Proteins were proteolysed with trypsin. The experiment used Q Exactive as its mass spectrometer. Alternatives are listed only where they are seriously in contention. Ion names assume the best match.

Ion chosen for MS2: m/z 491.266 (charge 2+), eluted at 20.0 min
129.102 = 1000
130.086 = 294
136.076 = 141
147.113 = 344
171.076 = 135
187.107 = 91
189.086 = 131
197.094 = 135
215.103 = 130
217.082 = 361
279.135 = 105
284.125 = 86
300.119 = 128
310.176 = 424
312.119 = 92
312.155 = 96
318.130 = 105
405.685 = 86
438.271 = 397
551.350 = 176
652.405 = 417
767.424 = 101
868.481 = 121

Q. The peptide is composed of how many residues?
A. The peptide is 8 residues long.

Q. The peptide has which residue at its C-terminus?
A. Lysine, symbol K.

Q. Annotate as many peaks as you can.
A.
y1-H2O+	129.102
y1-NH3+	130.086
immonium Y	136.076
y1+	147.113
a2+	187.107
TD-CO internal	189.086
b2-H2O+	197.094
b2+	215.103
TD internal	217.082
TDT-H2O internal	300.119
y2+	310.176
b3-H2O+	312.119
TDT internal	318.130
y3+	438.271
y4+	551.350
y5+	652.405
y6+	767.424
y7+	868.481

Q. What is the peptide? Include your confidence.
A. [Acetyl]-ATDTIKYK, probability 99%

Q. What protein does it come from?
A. Lactoylglutathione lyase (AFUA_6G07940, Q4WN17, Aspergillus fumigatus), residues 2 to 9.

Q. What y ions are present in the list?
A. y1, y2, y3, y4, y5, y6 and y7.

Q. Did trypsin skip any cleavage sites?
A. 1 in total, after K6.

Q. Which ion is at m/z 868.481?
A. Peak at m/z 868.481, assigned y7+: the last 7 residues (TDTIKYK), charge 1+.